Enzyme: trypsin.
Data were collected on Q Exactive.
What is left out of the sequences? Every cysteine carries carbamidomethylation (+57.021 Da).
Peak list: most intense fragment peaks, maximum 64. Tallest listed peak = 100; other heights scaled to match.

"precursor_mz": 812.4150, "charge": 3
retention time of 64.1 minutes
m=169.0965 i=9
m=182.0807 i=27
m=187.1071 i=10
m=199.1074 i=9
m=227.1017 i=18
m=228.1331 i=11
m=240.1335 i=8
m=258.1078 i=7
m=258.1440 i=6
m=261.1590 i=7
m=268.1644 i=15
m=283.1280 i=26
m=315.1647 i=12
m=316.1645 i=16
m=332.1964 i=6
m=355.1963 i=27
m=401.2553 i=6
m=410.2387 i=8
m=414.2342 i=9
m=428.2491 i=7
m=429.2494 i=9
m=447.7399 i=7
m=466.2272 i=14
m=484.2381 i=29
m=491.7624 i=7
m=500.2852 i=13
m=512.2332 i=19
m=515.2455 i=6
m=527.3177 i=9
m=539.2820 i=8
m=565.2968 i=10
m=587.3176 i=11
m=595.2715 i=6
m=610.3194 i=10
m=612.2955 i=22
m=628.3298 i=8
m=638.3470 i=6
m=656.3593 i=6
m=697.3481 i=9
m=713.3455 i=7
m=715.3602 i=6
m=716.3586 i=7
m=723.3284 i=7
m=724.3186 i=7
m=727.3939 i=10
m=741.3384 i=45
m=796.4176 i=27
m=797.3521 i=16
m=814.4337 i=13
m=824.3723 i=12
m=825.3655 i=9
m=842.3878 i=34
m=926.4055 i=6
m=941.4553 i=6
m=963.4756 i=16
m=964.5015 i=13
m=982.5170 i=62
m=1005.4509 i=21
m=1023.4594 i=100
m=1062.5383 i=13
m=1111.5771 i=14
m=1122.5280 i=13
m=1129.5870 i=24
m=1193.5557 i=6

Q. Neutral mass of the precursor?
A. 2434.223 Da, which is the difference m/z − 1.00728 multiplied by 3.

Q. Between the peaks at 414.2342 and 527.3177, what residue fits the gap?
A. Peak-to-peak difference 113.0835; matches leucine or isoleucine (L/I), residue mass 113.0841.

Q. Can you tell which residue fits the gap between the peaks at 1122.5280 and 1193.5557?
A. A difference of 71.0277 is observed; it matches alanine (A), residue mass 71.0371.

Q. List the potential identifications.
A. VSVQLEASPAFLAVPEKEQETY
Match probability: 99%

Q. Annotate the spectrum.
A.
169.0965	b2-H2O
182.0807	y1
187.1071	b2
199.1074	int(PE-CO)
227.1017	int(PE)
228.1331	int(VQ)
240.1335	int(EK-H2O)
258.1078	int(EQ)
258.1440	int(EK)
261.1590	int(FL)
268.1644	b3-H2O
283.1280	y2
315.1647	int(SVQ)
316.1645	int(PAF)
332.1964	int(AFL)
355.1963	int(PEK)
414.2342	b4
428.2491	int(SVQL)
429.2494	int(PAFL)
484.2381	int(PEKE)
500.2852	int(PAFLA)
512.2332	y8^2+
515.2455	int(EKEQ)
527.3177	b5
612.2955	int(PEKEQ)
638.3470	b6-H2O
656.3593	b6
727.3939	b7
741.3384	int(PEKEQE)
796.4176	b8-H2O
814.4337	b8
926.4055	y7
964.5015	b10-H2O
982.5170	b10
1005.4509	y8-H2O
1023.4594	y8
1111.5771	b11-H2O
1122.5280	y9
1129.5870	b11
1193.5557	y10

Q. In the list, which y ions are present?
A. y1, y2, y7, y8, y9 and y10.

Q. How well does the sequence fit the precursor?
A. Theoretical m/z 812.4162; mass error -1.5 ppm.

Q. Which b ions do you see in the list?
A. b2, b4, b5, b6, b7, b8, b10 and b11.